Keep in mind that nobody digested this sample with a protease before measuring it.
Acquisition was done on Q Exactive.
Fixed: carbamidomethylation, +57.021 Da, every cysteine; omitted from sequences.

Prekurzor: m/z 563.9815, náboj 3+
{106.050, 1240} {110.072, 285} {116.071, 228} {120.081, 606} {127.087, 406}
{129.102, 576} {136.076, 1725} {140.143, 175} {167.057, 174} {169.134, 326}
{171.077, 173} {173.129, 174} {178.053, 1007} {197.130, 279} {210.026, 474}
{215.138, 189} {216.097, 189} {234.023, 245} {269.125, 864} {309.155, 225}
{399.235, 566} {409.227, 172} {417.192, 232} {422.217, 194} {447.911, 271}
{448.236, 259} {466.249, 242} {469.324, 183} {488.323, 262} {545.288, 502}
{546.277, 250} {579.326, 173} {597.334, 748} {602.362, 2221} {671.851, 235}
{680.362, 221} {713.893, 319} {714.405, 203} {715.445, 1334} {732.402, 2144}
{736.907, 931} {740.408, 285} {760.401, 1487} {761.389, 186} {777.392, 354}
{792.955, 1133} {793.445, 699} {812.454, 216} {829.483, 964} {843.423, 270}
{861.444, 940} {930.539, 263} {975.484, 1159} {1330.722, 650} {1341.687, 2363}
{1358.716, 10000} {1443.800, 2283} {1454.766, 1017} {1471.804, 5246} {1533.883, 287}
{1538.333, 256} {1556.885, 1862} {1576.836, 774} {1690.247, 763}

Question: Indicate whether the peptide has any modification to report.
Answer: No.

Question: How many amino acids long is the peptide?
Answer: Length: 14 residues.

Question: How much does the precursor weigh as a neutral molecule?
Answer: 1688.923 Da, from (m/z − 1.00728) × 3.

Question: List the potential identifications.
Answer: IERPTYTNLNRLIS
Conf.: secure

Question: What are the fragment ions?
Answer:
- y1, 106.05
- immonium Y, 136.08
- a2, 215.14
- int. TN, 216.10
- b3, 399.24
- b7-H2O²⁺, 422.22
- y4, 488.32
- b5-H2O, 579.33
- b5, 597.33
- y5, 602.36
- y6, 715.45
- a6, 732.40
- b6, 760.40
- b13²⁺, 792.96
- y7-NH3, 812.45
- y7, 829.48
- b7-H2O, 843.42
- b7, 861.44
- y8, 930.54
- b8, 975.48
- a11, 1330.72
- b11-NH3, 1341.69
- b11, 1358.72
- a12, 1443.80
- b12-NH3, 1454.77
- b12, 1471.80
- y13, 1576.84

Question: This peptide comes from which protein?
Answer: Tubulin alpha-1B chain (TUBA1B, P68363), residues 219 to 232; number of other genes with the same peptide: 4.

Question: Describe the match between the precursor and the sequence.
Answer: The error is +1.0 ppm, given a calculated m/z of 563.9809.